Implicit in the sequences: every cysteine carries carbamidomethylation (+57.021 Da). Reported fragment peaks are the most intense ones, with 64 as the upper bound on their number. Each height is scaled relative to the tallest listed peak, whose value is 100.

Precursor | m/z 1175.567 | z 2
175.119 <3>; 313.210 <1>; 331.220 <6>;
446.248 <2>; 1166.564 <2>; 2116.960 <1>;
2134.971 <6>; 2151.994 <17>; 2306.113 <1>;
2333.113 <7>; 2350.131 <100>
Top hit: VVPGTNYNLEIQCGMIDDRR
Estimated probability: 60%
Not ruled out: other (40%)
Neutral mass: 2349.119 Da
Labelled peaks:
175.119 <3> = y1; 313.210 <1> = y2-18; 331.220 <6> = y2;
446.248 <2> = y3; 1166.564 <2> = p-18(2+); 2116.960 <1> = unassigned;
2134.971 <6> = y18-17; 2151.994 <17> = y18; 2306.113 <1> = unassigned;
2333.113 <7> = unassigned; 2350.131 <100> = p

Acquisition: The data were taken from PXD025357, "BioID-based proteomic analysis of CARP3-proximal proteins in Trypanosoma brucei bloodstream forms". The origin of the sample is Trypanosoma brucei. The sample: material: cells; time: bloodstream form. The peptides come from proteins digested with trypsin. The instrument in this experiment was Q Exactive. Fragment m/z values are singly charged equivalents where a charge could be assigned, and as recorded otherwise.